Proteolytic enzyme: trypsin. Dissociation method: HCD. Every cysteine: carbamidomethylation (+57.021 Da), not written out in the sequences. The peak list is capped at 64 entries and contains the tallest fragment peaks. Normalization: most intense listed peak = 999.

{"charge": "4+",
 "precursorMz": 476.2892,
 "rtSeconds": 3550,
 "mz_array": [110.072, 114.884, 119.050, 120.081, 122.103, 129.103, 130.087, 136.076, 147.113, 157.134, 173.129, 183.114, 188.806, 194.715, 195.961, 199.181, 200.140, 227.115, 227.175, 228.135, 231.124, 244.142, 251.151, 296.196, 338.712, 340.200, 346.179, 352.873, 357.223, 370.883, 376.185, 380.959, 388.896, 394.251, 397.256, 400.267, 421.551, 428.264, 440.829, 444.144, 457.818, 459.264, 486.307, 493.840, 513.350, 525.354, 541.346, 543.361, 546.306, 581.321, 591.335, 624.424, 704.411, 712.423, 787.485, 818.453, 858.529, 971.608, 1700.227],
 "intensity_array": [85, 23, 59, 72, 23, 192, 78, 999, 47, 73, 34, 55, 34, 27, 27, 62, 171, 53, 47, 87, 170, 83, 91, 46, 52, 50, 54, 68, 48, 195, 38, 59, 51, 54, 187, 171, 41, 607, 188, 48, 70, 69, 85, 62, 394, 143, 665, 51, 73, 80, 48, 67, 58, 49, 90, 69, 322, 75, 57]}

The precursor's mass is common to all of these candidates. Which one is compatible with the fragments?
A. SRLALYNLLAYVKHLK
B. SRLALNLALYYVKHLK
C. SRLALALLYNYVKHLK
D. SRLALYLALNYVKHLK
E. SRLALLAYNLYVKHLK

A, namely SRLALYNLLAYVKHLK.

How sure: 0.99
Matched peaks:
136.08 → immonium Y
541.35 → b5
428.26 → b4
513.35 → a5
858.53 → y7
129.10 → y1-H2O
397.26 → y3
400.27 → a4
200.14 → int(NL-CO)
525.35 → y4
251.15 → int(HL)
787.49 → y6
228.14 → int(NL)
110.07 → immonium H
486.31 → y8++
244.14 → b2
130.09 → y1-NH3
971.61 → y8
818.45 → b7
624.42 → y5
199.18 → int(LL-CO)
704.41 → b6
394.25 → y6++
227.12 → b2-NH3
340.20 → b3-NH3
357.22 → b3
147.11 → y1
227.18 → int(LL)